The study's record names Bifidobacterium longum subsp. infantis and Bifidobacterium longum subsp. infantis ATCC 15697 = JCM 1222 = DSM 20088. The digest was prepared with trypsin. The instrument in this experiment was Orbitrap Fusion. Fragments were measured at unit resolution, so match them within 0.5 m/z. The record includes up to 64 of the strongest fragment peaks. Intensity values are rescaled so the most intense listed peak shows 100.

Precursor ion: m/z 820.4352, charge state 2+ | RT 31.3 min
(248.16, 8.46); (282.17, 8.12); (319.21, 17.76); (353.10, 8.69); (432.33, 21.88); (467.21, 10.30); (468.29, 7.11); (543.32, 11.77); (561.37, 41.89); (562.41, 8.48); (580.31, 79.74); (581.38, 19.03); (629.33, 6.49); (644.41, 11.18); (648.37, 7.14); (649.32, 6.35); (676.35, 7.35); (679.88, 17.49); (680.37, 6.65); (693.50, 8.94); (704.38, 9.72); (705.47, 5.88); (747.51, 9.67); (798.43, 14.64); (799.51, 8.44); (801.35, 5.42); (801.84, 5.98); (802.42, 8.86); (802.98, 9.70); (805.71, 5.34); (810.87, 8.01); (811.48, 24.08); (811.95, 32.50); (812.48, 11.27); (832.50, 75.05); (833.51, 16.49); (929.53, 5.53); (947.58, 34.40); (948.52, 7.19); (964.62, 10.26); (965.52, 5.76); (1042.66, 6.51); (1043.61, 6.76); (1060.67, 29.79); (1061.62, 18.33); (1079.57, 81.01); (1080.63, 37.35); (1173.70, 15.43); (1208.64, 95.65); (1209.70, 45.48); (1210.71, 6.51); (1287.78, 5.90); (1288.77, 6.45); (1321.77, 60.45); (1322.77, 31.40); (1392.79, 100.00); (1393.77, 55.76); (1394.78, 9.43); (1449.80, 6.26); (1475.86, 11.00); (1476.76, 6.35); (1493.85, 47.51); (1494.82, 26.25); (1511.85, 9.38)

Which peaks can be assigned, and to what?
248.16 y2
282.17 b3
319.21 y3
353.10 b4
432.33 y4
467.21 b5
543.32 y5-18
561.37 y5
580.31 b6
581.38 b6 isotope
644.41 y11^2
676.35 y6
679.88 y12^2
693.50 b7
747.51 b14^2
811.48 prec-18^2
832.50 y7
833.51 y7 isotope
929.53 y8-18
947.58 y8
948.52 y8 isotope
964.62 b9
965.52 b9 isotope
1042.66 y9-18
1043.61 y9-17
1060.67 y9
1079.57 b10
1080.63 b10 isotope
1173.70 y10
1208.64 b11
1209.70 b11 isotope
1287.78 y11
1321.77 b12
1322.77 b12 isotope
1392.79 b13
1393.77 b13 isotope
1475.86 b14-18
1493.85 b14
1494.82 b14 isotope
1511.85 y14-17

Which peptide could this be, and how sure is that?
[-17.0265]-QAVANLIDRDELATK
Probability: 99%

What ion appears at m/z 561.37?
Peak m/z 561.37 -> y5: the last 5 residues (ELATK), charge 1+.